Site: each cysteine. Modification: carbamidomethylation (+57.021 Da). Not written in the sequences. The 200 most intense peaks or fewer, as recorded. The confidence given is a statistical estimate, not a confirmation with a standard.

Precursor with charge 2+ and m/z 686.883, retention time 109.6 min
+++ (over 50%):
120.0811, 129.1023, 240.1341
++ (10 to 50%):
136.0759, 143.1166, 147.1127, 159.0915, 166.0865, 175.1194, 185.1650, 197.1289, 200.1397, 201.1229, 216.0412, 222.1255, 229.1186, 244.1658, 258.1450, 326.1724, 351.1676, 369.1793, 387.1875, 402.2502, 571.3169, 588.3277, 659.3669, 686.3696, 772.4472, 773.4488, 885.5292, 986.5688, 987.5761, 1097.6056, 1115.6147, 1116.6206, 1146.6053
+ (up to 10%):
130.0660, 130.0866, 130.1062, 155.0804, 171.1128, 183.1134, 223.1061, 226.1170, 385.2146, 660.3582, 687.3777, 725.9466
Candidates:
#1 EKETLLAWLNR 99%
Modifications: none; Molecular formula: C62H101N17O18; Monoisotopic mass: 1371.7510 Da; Backbone bonds with an ion: 8 of 10; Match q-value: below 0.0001; Protein's organism: Proteus mirabilis; Neutral mass: 1371.751 Da; Order taken from the database: E1-K2, L9-N10
Ion assignments: 159.0915 [imm(W)], 175.1194 [y1], 240.1341 [b2-18], 258.1450 [b2], 369.1793 [b3-18], 385.2146 [y3-17], 387.1875 [b3], 402.2502 [y3], 588.3277 [y4], 659.3669 [y5], 772.4472 [y6], 773.4488 [y6 13C], 885.5292 [y7], 986.5688 [y8], 987.5761 [y8 13C], 1097.6056 [y9-18], 1115.6147 [y9], 1116.6206 [y9 13C]

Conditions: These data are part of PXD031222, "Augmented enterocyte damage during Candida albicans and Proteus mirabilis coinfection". The study's record names Candida albicans and Proteus mirabilis HI4320. Sample conditions: strain: HI4320; medium: KBM cell culture medium; treatment: none (unconditioned medium); time: 5 h. Enzyme used for proteolysis: trypsin. The experiment used Q Exactive HF as its mass spectrometer.